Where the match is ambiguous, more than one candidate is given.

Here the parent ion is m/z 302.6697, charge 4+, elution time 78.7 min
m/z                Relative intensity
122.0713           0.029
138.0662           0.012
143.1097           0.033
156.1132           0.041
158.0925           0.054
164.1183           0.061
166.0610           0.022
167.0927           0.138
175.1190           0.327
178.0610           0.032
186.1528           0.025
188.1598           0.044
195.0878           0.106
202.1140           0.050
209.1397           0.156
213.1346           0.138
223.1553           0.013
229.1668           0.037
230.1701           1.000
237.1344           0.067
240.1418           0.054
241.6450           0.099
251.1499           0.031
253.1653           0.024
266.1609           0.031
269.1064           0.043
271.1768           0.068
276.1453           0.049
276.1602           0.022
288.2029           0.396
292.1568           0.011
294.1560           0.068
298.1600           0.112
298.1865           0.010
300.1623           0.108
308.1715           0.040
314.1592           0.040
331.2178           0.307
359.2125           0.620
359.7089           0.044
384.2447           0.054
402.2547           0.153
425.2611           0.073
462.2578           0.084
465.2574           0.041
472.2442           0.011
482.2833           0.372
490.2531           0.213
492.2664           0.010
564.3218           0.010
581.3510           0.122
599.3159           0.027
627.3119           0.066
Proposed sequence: [TMT6plex]-EMHVGHLR
Confidence: high
Molecular formula: C49[13C]4H87N16[15N]O13S
Monoisotopic mass: 1206.6495 Da
Mass error: +0.2 ppm
Explained intensity: 83%
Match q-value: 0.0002
Protein: Arginine--tRNA ligase, cytoplasmic (RARS1, P54136)
Position in protein: 206-213
Organism: Homo sapiens
Annotation: 158.09 -> y1-NH3, 167.09 -> int. GH-CO, 175.12 -> y1, 195.09 -> int. GH, 209.14 -> int. HV-CO, 213.13 -> y3++, 223.16 -> int. HL-CO, 230.17 -> tag ion, 237.13 -> int. HV, 240.14 -> y6+++, 241.65 -> y4++, 251.15 -> int. HL, 269.11 -> int. MH, 271.18 -> y2-NH3, 288.20 -> y2, 294.16 -> int. HVG, 308.17 -> int. GHL, 314.16 -> b3++, 331.22 -> a1, 359.21 -> b1, 359.71 -> y6++, 425.26 -> y3, 462.26 -> a2, 465.26 -> y4-NH3, 472.24 -> b2-H2O, 482.28 -> y4, 490.25 -> b2, 564.32 -> y5-NH3, 581.35 -> y5, 599.32 -> a3, 627.31 -> b3

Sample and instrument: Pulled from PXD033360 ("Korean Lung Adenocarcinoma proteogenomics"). Taxon: Homo sapiens. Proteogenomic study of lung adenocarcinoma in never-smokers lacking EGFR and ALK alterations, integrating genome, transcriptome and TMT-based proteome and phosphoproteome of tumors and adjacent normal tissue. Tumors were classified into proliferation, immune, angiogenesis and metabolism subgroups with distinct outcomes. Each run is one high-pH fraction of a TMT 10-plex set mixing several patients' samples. Recorded for this sample: material: lung tissue; clinical group: never-smoker lung adenocarcinoma without EGFR or ALK alteration; extract: tryptic peptides, high-pH reversed-phase fraction, global proteome; fraction: 9. Proteins were subjected to digestion with trypsin. Mass spectrometer: Q Exactive. Fragmentation method: HCD.